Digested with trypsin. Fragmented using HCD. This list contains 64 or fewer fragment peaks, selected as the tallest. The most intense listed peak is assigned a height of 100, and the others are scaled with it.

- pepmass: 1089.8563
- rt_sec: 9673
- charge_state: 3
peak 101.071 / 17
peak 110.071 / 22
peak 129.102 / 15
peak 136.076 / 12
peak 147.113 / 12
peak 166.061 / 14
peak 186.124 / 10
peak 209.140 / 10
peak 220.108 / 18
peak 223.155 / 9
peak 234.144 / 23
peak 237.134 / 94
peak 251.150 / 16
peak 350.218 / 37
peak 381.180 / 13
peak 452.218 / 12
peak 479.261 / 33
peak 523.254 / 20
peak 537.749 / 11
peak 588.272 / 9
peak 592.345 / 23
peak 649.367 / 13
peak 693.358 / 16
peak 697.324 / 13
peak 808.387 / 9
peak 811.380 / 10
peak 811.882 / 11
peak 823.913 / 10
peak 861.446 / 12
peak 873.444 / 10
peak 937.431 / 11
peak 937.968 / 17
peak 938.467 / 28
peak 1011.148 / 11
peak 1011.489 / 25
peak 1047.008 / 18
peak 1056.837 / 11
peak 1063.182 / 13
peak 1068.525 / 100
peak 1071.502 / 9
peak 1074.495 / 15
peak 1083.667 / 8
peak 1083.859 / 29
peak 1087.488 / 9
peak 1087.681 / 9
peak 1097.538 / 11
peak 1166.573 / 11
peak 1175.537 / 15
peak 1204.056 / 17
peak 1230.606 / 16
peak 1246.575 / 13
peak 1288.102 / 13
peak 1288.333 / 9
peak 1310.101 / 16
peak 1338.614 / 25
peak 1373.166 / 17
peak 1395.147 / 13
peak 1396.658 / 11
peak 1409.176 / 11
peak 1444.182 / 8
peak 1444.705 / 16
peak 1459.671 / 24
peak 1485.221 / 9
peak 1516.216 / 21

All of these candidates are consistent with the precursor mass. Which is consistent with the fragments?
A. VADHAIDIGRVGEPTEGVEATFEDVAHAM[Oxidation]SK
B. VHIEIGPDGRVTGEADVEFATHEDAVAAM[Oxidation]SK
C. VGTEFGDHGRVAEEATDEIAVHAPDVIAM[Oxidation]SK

Final answer: B, VHIEIGPDGRVTGEADVEFATHEDAVAAM[Oxidation]SK.

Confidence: 99%
Peak annotations:
precursor-CH4SO 3+	1068.525
b2	237.134
b3	350.218
b4	479.261
precursor-H2O 3+	1083.859
b18 2+ 13C	938.467
y26 2+	1338.614
y29 3+ 13C	1011.489
y28 2+	1459.671
y2	234.144
b5	592.345
imm(H)	110.071
y29 2+	1516.216
y5	523.254
b20 2+	1047.008
y23 2+	1204.056
b18 2+	937.968
b26 2+	1373.166
y7	693.358
HI internal	251.150
y25 2+	1310.101
y1-H2O	129.102
y10	1074.495
y11	1175.537
y13 2+	697.324
b24 2+	1288.102
b6	649.367
y3	381.180
y27 2+	1395.147
y12	1246.575
y4	452.218
y1	147.113
b8	861.446
y10 2+	537.749
y15 2+ 13C	811.882
b21 2+	1097.538
y9	937.431
y30 3+	1056.837
y29 3+	1011.148
a2	209.140
y15 2+	811.380
b16 2+	823.913
b17 2+	873.444
HI-CO internal	223.155
y8	808.387
y11 2+	588.272